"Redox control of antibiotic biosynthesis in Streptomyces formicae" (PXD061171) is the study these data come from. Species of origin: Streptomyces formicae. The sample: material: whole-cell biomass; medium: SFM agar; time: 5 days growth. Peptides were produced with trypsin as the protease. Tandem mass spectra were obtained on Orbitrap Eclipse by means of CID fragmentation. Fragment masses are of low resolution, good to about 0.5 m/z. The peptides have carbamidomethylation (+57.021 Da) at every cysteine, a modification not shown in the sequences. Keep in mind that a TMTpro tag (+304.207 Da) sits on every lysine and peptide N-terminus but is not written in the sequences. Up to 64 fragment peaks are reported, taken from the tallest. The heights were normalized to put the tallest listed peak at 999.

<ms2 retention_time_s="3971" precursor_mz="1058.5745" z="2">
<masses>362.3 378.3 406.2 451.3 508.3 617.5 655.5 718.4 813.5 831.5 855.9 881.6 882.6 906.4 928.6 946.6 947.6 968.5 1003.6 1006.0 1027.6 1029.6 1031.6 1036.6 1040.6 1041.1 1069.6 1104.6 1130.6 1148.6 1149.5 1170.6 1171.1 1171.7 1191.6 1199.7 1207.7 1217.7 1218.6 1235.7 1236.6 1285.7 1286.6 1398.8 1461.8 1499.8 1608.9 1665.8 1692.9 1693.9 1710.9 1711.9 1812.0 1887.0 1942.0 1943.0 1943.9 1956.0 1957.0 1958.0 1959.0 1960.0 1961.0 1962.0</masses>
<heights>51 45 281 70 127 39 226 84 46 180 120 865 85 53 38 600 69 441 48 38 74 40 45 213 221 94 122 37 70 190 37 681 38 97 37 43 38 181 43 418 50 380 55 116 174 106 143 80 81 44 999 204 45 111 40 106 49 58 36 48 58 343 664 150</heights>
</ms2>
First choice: TPNTLDTTSPEFGK, 99%
Modified residues: only the fixed ones
Monoisotopic mass: 2115.1345 Da
Precursor mass error: -0.0 ppm
Backbone bonds with an ion: 11 of 13
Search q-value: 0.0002
Species: Streptomyces formicae
Measured neutral mass: 2115.134 Da
Residues the ladder does not order: P2-N3, P10-E11
Matched peaks: 378.3 [a1] | 406.2 [b1] | 451.3 [y1] | 508.3 [y2] | 617.5 [b3] | 655.5 [y3] | 718.4 [b4] | 813.5 [b5-H2O] | 831.5 [b5] | 855.9 [y13++] | 881.6 [y5] | 882.6 [y5 13C] | 928.6 [b6-H2O] | 946.6 [b6] | 947.6 [b6 13C] | 968.5 [y6] | 1029.6 [b7-H2O] | 1069.6 [y7] | 1130.6 [b8-H2O] | 1148.6 [b8] | 1149.5 [b8 13C] | 1170.6 [y8] | 1207.7 [a9] | 1217.7 [b9-H2O] | 1235.7 [b9] | 1236.6 [b9 13C] | 1285.7 [y9] | 1286.6 [y9 13C] | 1398.8 [y10] | 1461.8 [b11] | 1499.8 [y11] | 1608.9 [b12] | 1665.8 [b13] | 1692.9 [y13-H2O] | 1710.9 [y13] | 1711.9 [y13 13C]